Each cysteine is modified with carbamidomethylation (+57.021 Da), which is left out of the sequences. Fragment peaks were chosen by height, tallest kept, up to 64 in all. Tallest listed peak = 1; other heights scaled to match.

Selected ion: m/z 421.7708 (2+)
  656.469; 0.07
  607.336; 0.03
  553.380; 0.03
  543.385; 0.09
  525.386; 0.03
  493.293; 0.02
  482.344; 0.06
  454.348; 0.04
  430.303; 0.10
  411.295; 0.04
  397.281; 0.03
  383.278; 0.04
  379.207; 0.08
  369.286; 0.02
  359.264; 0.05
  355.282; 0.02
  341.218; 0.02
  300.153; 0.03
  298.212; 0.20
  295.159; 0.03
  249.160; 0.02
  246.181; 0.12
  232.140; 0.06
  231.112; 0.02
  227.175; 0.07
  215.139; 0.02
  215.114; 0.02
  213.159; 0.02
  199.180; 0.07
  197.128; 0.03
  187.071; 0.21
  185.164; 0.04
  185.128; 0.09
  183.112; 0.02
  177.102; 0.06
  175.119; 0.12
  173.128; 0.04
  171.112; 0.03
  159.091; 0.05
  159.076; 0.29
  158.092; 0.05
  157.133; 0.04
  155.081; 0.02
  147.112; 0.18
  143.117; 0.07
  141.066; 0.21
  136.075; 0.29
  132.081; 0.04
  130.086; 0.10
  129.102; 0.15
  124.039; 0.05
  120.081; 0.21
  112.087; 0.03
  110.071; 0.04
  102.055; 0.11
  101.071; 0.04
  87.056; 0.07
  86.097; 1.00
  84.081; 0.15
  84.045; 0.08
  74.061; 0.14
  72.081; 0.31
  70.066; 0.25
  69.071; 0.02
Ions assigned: 86.10 -> imm(L/I), 72.08 -> imm(V), 159.08 -> a2, 187.07 -> b2, 298.21 -> int(LLA), 147.11 -> y1, 129.10 -> y1-H2O, 84.08 -> imm(K-NH3), 246.18 -> y2, 102.06 -> imm(E), 430.30 -> y4, 130.09 -> y1-NH3, 185.13 -> int(LA), 543.39 -> y5, 84.05 -> imm(E-H2O), 199.18 -> int(LL-CO), 656.47 -> y6, 227.18 -> int(LL), 359.26 -> y3, 157.13 -> int(LA-CO), 411.30 -> int(LLAL), 185.16 -> int(LV-CO), 300.15 -> b3, 397.28 -> int(LALV), 213.16 -> int(LV)
Proposed peptide: GELLALVK
How sure: 99%
Molecular formula: C39H71N9O11
Explained intensity: 60%
Cleavages seen: 6 of 7
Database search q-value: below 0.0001
From protein: CDK5 regulatory subunit-associated protein 3 (CDK5RAP3, Q96JB5)
Species: Homo sapiens
Precursor neutral mass: 841.527 Da
Stretches of unproven order: G1-E2
Further peaks fit a co-eluting peptide: RILVATNLFGR (3+, m/z 420.59): 175.12 -> y1, 232.14 -> y2, 379.21 -> y3, 383.28 -> b3, 482.34 -> b4, 553.38 -> b5

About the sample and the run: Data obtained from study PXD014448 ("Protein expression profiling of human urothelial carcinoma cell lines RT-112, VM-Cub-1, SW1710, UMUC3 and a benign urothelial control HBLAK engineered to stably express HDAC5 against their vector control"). The sample was sourced from Homo sapiens. Experimental condition: strain: UM-UC-3; material: cultured cells; genotype: HDAC5 overexpression (lentiviral); health: urothelial carcinoma; medium: DMEM GlutaMAX with 10% fetal calf serum. Enzyme: trypsin. Data were collected with HCD fragmentation on Q Exactive.